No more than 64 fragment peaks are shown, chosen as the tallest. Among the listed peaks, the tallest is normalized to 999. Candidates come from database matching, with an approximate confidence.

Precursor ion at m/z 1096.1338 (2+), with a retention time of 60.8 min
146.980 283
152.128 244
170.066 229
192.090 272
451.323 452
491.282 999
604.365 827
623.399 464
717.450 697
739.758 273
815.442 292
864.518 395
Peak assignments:
451.323  y1
491.282  b2
604.365  b3
717.450  b4
864.518  b5
Proposed sequence: [TMTpro]-ADLIFTVDFEIATK[TMTpro]
Assignment confidence: 90%
Alternative assignments: n/a
Molecular formula: C90[13C]14H165N17[15N]4O29 | Explained intensity: 62% | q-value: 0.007 | Protein: Cytoplasmic dynein 1 heavy chain 1 (Dync1h1, Q9JHU4) | Protein positions: 4614-4627 | Neutral mass: 2190.253 Da | Residues whose order the peaks leave open: A1-D2, T6-T13

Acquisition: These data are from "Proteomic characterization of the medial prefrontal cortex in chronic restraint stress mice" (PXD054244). The biological source of the sample is Mus musculus. Sample conditions: material: medial prefrontal cortex. The sample was digested using trypsin. Spectra were acquired on Orbitrap Fusion Lumos.